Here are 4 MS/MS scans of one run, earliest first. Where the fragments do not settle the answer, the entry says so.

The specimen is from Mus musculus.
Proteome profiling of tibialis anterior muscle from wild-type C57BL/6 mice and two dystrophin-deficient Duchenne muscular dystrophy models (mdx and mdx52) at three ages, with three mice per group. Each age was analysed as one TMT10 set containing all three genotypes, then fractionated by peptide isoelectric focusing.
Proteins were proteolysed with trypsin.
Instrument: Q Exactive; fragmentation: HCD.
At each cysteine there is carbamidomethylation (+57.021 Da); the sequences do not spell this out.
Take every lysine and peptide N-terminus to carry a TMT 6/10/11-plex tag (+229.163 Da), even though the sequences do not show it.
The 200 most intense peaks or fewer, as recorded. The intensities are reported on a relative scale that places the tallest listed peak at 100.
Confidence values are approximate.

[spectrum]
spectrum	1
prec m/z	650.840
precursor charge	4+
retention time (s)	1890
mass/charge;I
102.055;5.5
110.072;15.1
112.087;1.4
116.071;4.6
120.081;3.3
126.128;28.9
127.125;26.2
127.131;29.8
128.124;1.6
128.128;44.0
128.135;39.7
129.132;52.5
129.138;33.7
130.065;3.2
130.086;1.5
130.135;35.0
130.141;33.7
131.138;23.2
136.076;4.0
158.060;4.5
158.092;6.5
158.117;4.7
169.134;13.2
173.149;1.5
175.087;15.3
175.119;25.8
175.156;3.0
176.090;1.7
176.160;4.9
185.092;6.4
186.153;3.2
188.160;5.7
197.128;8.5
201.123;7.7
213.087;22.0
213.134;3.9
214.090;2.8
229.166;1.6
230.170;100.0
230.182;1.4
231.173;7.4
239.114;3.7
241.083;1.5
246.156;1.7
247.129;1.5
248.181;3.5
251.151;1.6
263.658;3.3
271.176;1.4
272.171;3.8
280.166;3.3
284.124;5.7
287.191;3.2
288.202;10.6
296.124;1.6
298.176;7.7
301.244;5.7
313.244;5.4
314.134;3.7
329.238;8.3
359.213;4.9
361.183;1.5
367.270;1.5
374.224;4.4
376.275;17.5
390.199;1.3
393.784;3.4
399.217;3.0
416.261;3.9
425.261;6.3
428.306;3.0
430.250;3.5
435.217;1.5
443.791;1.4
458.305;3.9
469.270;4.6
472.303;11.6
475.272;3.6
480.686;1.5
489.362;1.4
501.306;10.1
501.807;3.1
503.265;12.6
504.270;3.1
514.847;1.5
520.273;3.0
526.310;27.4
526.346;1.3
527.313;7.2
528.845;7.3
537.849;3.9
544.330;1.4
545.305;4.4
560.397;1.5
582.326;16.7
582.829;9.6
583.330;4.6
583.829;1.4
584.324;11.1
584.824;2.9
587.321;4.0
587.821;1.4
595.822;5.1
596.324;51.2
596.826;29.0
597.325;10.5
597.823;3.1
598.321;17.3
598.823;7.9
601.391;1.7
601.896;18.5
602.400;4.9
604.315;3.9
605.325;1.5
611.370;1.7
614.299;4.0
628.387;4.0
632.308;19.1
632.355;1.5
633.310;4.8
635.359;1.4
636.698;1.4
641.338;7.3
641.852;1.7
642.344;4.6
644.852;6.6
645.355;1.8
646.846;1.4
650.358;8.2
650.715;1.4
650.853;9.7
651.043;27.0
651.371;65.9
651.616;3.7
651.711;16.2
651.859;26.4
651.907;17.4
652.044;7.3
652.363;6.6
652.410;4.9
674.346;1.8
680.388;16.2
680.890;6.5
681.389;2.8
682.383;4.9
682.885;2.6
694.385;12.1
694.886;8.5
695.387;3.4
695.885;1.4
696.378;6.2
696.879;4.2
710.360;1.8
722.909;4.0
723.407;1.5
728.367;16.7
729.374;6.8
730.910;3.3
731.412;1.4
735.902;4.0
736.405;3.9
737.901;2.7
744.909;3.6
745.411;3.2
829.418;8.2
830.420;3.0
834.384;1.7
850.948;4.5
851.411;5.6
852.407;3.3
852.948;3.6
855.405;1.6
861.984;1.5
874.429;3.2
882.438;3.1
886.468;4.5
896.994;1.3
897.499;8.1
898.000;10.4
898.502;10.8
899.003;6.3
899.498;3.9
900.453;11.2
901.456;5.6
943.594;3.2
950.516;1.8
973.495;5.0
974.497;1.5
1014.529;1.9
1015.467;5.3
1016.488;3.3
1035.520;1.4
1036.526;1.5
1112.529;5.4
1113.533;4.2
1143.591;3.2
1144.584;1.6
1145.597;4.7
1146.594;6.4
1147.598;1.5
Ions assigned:
* 102.055 = Imm-E
* 110.072 = Imm-H
* 112.087 = Imm-R-NH3
* 126.128 = reporter
* 127.125 = reporter
* 127.131 = reporter
* 128.124 = reporter
* 128.128 = reporter
* 128.135 = reporter
* 129.132 = reporter
* 129.138 = reporter
* 130.135 = reporter
* 130.141 = reporter
* 131.138 = reporter
* 158.092 = y1-NH3
* 175.119 = y1
* 213.134 = y3^2
* 230.170 = tag ion
* 231.173 = tag ion isotope
* 263.658 = y4^2
* 271.176 = y2-NH3
* 280.166 = internal PVT-H2O
* 284.124 = internal PDA
* 287.191 = b1
* 288.202 = y2
* 296.124 = internal TPD-H2O
* 298.176 = internal PVT
* 314.134 = internal TPD
* 374.224 = b2
* 425.261 = y3
* 475.272 = a3
* 503.265 = b3
* 504.270 = b3 isotope
* 526.310 = y4
* 527.313 = y4 isotope
* 587.321 = b6-H2O^2
* 587.821 = b6-H2O^2 isotope
* 596.324 = b6^2
* 596.826 = b6^2 isotope
* 597.325 = b6^2 2nd isotope
* 597.823 = b6^2 3rd isotope
* 604.315 = a4
* 614.299 = b4-H2O
* 632.308 = b4
* 633.310 = b4 isotope
* 641.338 = y5
* 642.344 = y5 isotope
* 644.852 = b7^2
* 645.355 = b7^2 isotope
* 694.385 = b8^2
* 694.886 = b8^2 isotope
* 695.387 = b8^2 2nd isotope
* 695.885 = b8^2 3rd isotope
* 710.360 = y6-H2O
* 728.367 = y6
* 729.374 = y6 isotope
* 735.902 = b9-H2O^2
* 736.405 = b9-H2O^2 isotope
* 744.909 = b9^2
* 745.411 = b9^2 isotope
* 829.418 = y7
* 830.420 = y7 isotope
* 834.384 = b5
* 850.948 = b11^2
* 882.438 = y8-H2O
* 886.468 = b12^2
* 900.453 = y8
* 901.456 = y8 isotope
* 1112.529 = y10
* 1113.533 = y10 isotope
Matches:
1. GSEEW[Oxidation]KPVTPDATSDTHLR (confidence 0.90)
Calculated mass: 2599.3284 Da | Intensity explained: 55% | Cleavages seen: 17 of 18

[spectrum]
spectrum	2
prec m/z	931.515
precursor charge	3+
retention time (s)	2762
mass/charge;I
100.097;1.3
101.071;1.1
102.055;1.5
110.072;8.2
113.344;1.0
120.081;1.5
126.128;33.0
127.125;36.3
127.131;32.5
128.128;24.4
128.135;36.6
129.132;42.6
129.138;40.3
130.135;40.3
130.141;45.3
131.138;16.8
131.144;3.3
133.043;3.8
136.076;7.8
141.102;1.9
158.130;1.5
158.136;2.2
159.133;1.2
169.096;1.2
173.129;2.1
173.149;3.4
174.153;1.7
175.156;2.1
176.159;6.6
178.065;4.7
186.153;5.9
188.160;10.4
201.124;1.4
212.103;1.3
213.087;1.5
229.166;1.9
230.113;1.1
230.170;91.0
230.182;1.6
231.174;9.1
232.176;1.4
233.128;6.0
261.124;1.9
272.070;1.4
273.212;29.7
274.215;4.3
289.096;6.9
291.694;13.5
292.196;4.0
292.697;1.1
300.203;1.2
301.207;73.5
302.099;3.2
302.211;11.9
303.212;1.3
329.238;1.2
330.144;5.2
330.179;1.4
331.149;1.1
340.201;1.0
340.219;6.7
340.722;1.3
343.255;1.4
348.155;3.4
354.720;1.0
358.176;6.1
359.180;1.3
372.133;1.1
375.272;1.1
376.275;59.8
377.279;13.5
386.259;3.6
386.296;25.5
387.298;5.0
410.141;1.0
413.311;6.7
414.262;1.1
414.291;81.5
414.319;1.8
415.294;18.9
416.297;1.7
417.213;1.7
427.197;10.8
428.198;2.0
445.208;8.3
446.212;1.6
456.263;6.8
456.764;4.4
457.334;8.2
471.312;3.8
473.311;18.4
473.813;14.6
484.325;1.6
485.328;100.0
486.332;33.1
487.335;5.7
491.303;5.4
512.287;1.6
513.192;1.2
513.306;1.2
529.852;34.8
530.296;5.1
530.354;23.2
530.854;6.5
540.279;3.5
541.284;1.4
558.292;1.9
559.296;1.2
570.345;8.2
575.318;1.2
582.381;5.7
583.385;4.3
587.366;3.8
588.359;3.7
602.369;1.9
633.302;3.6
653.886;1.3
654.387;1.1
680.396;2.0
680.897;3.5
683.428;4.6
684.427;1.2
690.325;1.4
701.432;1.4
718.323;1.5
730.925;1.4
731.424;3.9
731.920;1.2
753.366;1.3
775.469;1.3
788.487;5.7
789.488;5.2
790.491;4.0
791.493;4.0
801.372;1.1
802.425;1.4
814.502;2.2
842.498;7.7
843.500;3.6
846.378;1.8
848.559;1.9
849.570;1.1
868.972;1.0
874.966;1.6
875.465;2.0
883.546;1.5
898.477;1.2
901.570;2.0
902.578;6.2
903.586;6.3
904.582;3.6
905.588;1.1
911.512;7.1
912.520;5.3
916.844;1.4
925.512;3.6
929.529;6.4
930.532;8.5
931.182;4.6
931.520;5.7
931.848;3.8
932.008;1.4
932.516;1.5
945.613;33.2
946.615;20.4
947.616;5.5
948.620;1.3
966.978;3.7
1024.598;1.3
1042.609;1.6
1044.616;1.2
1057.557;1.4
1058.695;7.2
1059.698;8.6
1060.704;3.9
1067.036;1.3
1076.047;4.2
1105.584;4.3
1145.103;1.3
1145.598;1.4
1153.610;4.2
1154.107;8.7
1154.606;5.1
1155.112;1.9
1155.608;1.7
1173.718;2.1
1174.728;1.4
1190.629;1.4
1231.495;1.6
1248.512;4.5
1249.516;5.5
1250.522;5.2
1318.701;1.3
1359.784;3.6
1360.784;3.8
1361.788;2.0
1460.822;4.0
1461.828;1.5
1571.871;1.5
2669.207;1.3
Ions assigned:
* 101.071 = Imm-Q
* 102.055 = Imm-E
* 126.128 = reporter
* 127.125 = reporter
* 127.131 = reporter
* 128.128 = reporter
* 128.135 = reporter
* 129.132 = reporter
* 129.138 = reporter
* 130.135 = reporter
* 130.141 = reporter
* 131.138 = reporter
* 131.144 = reporter
* 133.043 = Imm-C(cam)
* 136.076 = Imm-Y
* 141.102 = internal AP-CO
* 169.096 = internal AP
* 173.129 = internal SL-CO
* 201.124 = internal SL
* 212.103 = internal QT-H2O
* 230.113 = internal QT
* 230.170 = tag ion
* 231.174 = tag ion isotope
* 232.176 = tag ion 2nd isotope
* 233.128 = internal PY-CO
* 261.124 = internal PY
* 273.212 = a1
* 274.215 = a1 isotope
* 289.096 = internal CQ
* 301.207 = b1
* 302.099 = internal GED
* 302.211 = b1 isotope
* 303.212 = b1 2nd isotope
* 330.144 = internal PYS-H2O
* 331.149 = internal PYS-H2O isotope
* 348.155 = internal PYS
* 358.176 = internal PPY
* 359.180 = internal PPY isotope
* 376.275 = y1
* 377.279 = y1 isotope
* 386.296 = a2
* 387.298 = a2 isotope
* 414.291 = b2
* 415.294 = b2 isotope
* 416.297 = b2 2nd isotope
* 445.208 = internal PPYS
* 446.212 = internal PPYS isotope
* 457.334 = a3
* 473.311 = y4^2
* 473.813 = y4^2 isotope
* 485.328 = b3
* 486.332 = b3 isotope
* 487.335 = b3 2nd isotope
* 491.303 = y2
* 529.852 = y5^2
* 530.354 = y5^2 isotope
* 530.854 = y5^2 2nd isotope
* 558.292 = internal PPYSL
* 559.296 = internal PPYSL isotope
* 570.345 = internal PKD
* 582.381 = b4
* 583.385 = b4 isotope
* 587.366 = y6^2
* 680.396 = y8^2
* 680.897 = y8^2 isotope
* 683.428 = internal DLPK
* 684.427 = internal DLPK isotope
* 718.323 = internal PPYSLC
* 730.925 = y9^2
* 731.424 = y9^2 isotope
* 731.920 = y9^2 2nd isotope
* 814.502 = a6
* 842.498 = b6
* 843.500 = b6 isotope
* 848.559 = y3
* 874.966 = y11^2
* 875.465 = y11^2 isotope
* 911.512 = b7-H2O
* 912.520 = b7-H2O isotope
* 929.529 = b7
* 930.532 = b7 isotope
* 945.613 = y4
* 946.615 = y4 isotope
* 947.616 = y4 2nd isotope
* 948.620 = y4 3rd isotope
* 1024.598 = b8-H2O
* 1042.609 = b8
* 1058.695 = y5
* 1059.698 = y5 isotope
* 1060.704 = y5 2nd isotope
* 1145.103 = y16-NH3^2
* 1145.598 = y16-NH3^2 isotope
* 1153.610 = y16^2
* 1154.107 = y16^2 isotope
* 1154.606 = y16^2 2nd isotope
* 1155.112 = y16^2 3rd isotope
* 1173.718 = y6
* 1174.728 = y6 isotope
* 1359.784 = y8
* 1360.784 = y8 isotope
* 1361.788 = y8 2nd isotope
* 1460.822 = y9
* 1461.828 = y9 isotope
* 1571.871 = y10-NH3
Matches:
1. AIAPPYSLCQTGEDLPKDK with an M+2 precursor (confidence 0.98)
Calculated mass: 2789.5242 Da | Intensity explained: 82% | Cleavages seen: 15 of 18

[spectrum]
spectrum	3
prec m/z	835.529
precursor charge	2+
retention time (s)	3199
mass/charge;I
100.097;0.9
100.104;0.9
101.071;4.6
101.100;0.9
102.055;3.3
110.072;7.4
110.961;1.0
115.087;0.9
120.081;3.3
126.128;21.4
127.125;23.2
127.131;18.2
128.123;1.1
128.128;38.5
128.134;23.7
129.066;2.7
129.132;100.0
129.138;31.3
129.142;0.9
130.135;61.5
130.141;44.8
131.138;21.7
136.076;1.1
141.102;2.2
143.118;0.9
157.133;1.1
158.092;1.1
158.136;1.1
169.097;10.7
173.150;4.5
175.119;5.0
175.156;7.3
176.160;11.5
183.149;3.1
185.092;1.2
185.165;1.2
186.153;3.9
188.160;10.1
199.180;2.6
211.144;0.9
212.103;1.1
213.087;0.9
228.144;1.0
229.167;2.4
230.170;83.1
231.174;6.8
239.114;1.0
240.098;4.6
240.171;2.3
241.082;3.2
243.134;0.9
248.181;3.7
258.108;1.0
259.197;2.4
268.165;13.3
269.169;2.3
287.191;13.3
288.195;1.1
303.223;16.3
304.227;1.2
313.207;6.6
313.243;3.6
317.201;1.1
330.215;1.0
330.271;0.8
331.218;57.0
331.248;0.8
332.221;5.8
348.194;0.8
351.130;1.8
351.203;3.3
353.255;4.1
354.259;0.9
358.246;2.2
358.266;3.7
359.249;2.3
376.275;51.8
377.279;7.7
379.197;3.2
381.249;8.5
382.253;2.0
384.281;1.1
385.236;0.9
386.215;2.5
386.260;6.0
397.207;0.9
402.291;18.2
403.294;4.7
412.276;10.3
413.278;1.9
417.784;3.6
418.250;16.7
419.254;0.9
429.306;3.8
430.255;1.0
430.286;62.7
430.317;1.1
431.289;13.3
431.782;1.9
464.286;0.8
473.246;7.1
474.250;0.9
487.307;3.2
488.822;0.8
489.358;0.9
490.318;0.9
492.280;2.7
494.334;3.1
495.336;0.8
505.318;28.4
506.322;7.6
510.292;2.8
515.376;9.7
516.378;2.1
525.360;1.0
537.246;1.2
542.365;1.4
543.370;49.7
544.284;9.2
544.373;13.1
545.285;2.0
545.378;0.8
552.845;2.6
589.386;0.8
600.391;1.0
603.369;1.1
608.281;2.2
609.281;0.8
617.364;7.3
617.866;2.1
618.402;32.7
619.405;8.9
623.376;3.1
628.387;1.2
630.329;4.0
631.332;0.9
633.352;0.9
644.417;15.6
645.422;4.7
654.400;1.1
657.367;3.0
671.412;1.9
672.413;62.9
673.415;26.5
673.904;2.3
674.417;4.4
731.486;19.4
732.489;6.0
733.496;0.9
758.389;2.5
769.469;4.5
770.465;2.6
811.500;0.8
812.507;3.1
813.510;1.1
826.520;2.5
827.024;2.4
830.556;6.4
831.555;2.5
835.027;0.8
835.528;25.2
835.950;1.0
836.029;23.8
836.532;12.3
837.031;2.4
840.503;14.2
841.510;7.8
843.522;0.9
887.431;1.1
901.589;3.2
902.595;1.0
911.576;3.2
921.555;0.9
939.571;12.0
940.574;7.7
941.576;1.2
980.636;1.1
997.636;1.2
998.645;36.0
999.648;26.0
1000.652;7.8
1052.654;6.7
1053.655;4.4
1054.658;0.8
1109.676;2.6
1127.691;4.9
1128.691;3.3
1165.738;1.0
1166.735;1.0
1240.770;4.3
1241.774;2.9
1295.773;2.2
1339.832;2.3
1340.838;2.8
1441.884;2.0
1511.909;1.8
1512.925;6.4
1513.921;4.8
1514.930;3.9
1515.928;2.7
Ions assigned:
* 102.055 = Imm-E
* 126.128 = reporter
* 127.125 = reporter
* 127.131 = reporter
* 128.123 = reporter
* 128.128 = reporter
* 128.134 = reporter
* 129.132 = reporter
* 129.138 = reporter
* 129.142 = reporter
* 130.135 = reporter
* 130.141 = reporter
* 131.138 = reporter
* 141.102 = internal PA-CO
* 169.097 = internal PA
* 230.170 = tag ion
* 231.174 = tag ion isotope
* 243.134 = internal LE
* 268.165 = internal PAV
* 269.169 = internal PAV isotope
* 303.223 = a1
* 304.227 = a1 isotope
* 331.218 = b1
* 332.221 = b1 isotope
* 358.266 = y1-H2O
* 359.249 = y1-NH3
* 376.275 = y1
* 377.279 = y1 isotope
* 381.249 = internal PAVI
* 382.253 = internal PAVI isotope
* 397.207 = internal EPAV
* 402.291 = a2
* 403.294 = a2 isotope
* 412.276 = b2-H2O
* 413.278 = b2-H2O isotope
* 430.286 = b2
* 431.289 = b2 isotope
* 487.307 = y2-H2O
* 494.334 = internal PAVII
* 495.336 = internal PAVII isotope
* 505.318 = y2
* 506.322 = y2 isotope
* 515.376 = a3
* 516.378 = a3 isotope
* 525.360 = b3-H2O
* 543.370 = b3
* 544.373 = b3 isotope
* 545.378 = b3 2nd isotope
* 600.391 = y3-H2O
* 618.402 = y3
* 619.405 = y3 isotope
* 623.376 = internal PAVIIE
* 644.417 = a4
* 645.422 = a4 isotope
* 654.400 = b4-H2O
* 672.413 = b4
* 673.415 = b4 isotope
* 674.417 = b4 2nd isotope
* 731.486 = y4
* 732.489 = y4 isotope
* 733.496 = y4 2nd isotope
* 769.469 = b5
* 770.465 = b5 isotope
* 812.507 = a6
* 813.510 = a6 isotope
* 826.520 = parent-H2O^2
* 827.024 = parent-H2O^2 isotope
* 830.556 = y5
* 831.555 = y5 isotope
* 835.528 = parent^2
* 836.029 = parent^2 isotope
* 836.532 = parent^2 2nd isotope
* 837.031 = parent^2 3rd isotope
* 840.503 = b6
* 841.510 = b6 isotope
* 901.589 = y6
* 902.595 = y6 isotope
* 911.576 = a7
* 921.555 = b7-H2O
* 939.571 = b7
* 940.574 = b7 isotope
* 941.576 = b7 2nd isotope
* 980.636 = y7-H2O
* 998.645 = y7
* 999.648 = y7 isotope
* 1000.652 = y7 2nd isotope
* 1052.654 = b8
* 1053.655 = b8 isotope
* 1054.658 = b8 2nd isotope
* 1109.676 = y8-H2O
* 1127.691 = y8
* 1128.691 = y8 isotope
* 1165.738 = b9
* 1166.735 = b9 isotope
* 1240.770 = y9
* 1241.774 = y9 isotope
* 1339.832 = y10
* 1340.838 = y10 isotope
Matches:
1. TVLEPAVIIEK (confidence 0.99)
Calculated mass: 1669.0432 Da | Intensity explained: 83% | Cleavages seen: 10 of 10

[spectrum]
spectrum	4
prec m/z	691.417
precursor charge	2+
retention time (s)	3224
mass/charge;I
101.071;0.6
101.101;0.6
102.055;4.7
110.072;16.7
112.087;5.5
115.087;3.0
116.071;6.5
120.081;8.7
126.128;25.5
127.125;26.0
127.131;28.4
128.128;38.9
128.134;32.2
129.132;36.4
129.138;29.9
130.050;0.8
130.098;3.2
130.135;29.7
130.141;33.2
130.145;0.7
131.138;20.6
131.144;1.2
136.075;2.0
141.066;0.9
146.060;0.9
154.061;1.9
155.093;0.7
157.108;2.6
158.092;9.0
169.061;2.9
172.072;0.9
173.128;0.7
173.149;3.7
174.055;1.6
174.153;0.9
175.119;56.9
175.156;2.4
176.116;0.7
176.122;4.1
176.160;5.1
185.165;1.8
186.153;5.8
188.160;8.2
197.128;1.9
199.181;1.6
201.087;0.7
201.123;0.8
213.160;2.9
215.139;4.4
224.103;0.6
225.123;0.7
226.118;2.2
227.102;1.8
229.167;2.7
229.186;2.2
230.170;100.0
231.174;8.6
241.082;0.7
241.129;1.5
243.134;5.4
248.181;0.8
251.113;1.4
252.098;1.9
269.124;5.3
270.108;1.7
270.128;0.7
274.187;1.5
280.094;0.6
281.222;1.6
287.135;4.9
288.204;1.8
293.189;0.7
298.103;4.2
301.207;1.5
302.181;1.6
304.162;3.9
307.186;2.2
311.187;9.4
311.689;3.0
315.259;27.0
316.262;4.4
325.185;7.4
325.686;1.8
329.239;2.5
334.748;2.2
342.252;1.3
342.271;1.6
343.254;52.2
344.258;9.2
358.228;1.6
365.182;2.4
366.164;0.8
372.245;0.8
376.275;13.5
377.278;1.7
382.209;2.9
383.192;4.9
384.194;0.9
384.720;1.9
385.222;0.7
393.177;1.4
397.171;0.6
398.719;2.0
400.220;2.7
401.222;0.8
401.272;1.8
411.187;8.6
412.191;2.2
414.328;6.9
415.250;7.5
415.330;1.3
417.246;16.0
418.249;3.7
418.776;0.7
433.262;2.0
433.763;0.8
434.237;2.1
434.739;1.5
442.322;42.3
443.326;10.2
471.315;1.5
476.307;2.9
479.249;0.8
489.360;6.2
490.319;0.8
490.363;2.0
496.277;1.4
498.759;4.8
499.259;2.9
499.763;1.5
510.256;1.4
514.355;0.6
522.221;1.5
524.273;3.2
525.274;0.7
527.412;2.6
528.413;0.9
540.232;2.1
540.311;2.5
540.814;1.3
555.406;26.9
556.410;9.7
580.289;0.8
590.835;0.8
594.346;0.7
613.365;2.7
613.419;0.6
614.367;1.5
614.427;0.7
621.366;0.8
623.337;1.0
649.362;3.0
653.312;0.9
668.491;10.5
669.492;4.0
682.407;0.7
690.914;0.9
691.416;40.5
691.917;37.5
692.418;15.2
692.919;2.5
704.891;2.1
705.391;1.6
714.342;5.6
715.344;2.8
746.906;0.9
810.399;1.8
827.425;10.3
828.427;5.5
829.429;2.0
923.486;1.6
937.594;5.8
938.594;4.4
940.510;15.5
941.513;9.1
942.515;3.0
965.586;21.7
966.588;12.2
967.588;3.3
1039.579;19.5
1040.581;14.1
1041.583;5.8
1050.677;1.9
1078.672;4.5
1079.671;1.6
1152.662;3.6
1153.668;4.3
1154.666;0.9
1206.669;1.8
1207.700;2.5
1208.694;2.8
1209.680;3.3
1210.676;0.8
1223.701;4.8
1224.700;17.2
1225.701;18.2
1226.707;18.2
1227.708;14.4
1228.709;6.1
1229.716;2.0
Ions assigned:
* 102.055 = Imm-E
* 112.087 = Imm-R-NH3
* 126.128 = reporter
* 127.125 = reporter
* 127.131 = reporter
* 128.128 = reporter
* 128.134 = reporter
* 129.132 = reporter
* 129.138 = reporter
* 130.135 = reporter
* 130.141 = reporter
* 130.145 = reporter
* 131.138 = reporter
* 131.144 = reporter
* 141.066 = internal E[Dehydrated]G-CO
* 157.108 = y1-H2O
* 158.092 = y1-NH3
* 169.061 = internal E[Dehydrated]G
* 175.119 = y1
* 176.122 = y1 isotope
* 185.165 = internal VI-CO
* 197.128 = internal LE[Dehydrated]-CO
* 213.160 = internal VI
* 215.139 = internal EL-CO
* 225.123 = internal LE[Dehydrated]
* 230.170 = tag ion
* 231.174 = tag ion isotope
* 243.134 = internal EL
* 280.094 = internal E[Dehydrated]GE-H2O
* 287.135 = y2-NH3
* 298.103 = internal E[Dehydrated]GE
* 304.162 = y2
* 315.259 = a1
* 316.262 = a1 isotope
* 343.254 = b1
* 344.258 = b1 isotope
* 400.220 = y3-NH3
* 401.222 = y3-NH3 isotope
* 411.187 = internal LE[Dehydrated]GE
* 412.191 = internal LE[Dehydrated]GE isotope
* 414.328 = a2
* 415.330 = a2 isotope
* 417.246 = y3
* 418.249 = y3 isotope
* 442.322 = b2
* 443.326 = b2 isotope
* 527.412 = a3
* 528.413 = a3 isotope
* 555.406 = b3
* 556.410 = b3 isotope
* 668.491 = b4
* 669.492 = b4 isotope
* 682.407 = parent-H2O^2
* 691.416 = parent^2
* 691.917 = parent^2 isotope
* 692.418 = parent^2 2nd isotope
* 692.919 = parent^2 3rd isotope
* 714.342 = y6
* 715.344 = y6 isotope
* 810.399 = y7-NH3
* 827.425 = y7
* 828.427 = y7 isotope
* 829.429 = y7 2nd isotope
* 923.486 = y8-NH3
* 937.594 = a7
* 938.594 = a7 isotope
* 940.510 = y8
* 941.513 = y8 isotope
* 942.515 = y8 2nd isotope
* 965.586 = b7
* 966.588 = b7 isotope
* 967.588 = b7 2nd isotope
* 1039.579 = y9
* 1040.581 = y9 isotope
* 1041.583 = y9 2nd isotope
* 1050.677 = a8
* 1078.672 = b8
* 1079.671 = b8 isotope
Matches:
1. LVILE[Dehydrated]GELER (confidence 0.45)
2. LVILEGE[Dehydrated]LER (confidence 0.45)